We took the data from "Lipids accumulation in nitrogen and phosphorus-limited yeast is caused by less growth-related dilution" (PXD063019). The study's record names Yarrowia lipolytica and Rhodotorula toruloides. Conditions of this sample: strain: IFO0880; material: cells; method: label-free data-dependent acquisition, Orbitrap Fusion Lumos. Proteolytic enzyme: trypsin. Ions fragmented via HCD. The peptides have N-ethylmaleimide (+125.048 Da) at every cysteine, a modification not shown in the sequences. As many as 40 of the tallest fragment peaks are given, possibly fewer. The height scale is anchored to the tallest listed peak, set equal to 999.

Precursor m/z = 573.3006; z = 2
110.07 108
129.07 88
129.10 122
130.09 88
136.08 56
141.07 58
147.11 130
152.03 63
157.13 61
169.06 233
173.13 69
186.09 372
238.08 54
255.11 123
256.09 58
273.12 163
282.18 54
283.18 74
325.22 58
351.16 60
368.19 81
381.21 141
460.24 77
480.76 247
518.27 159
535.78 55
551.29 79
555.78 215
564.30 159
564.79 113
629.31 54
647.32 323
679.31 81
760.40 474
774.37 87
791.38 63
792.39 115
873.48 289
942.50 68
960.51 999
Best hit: GQSLIEHSFK
Confidence: firm, 99%
Close rivals: none
Mods: none
Chemical formula: C51H80N14O16
Explained intensity: 75%
Neutral mass: 1144.587 Da
Matched peaks: {"y8": 960.51, "y6": 760.40, "b2": 186.09, "y5": 647.32, "y7": 873.48, "y8^2+": 480.76, "b2-NH3": 169.06, "b3": 273.12, "p-H2O^2+": 564.30, "y4": 518.27, "y3": 381.21, "y1": 147.11, "b3-H2O": 255.11, "y1-H2O": 129.10, "p-NH3^2+": 564.79, "imm. H": 110.07, "y1-NH3": 130.09, "b4-H2O": 368.19, "y8-H2O": 942.50, "b3-NH3": 256.09, "y9-H2O^2+": 535.78}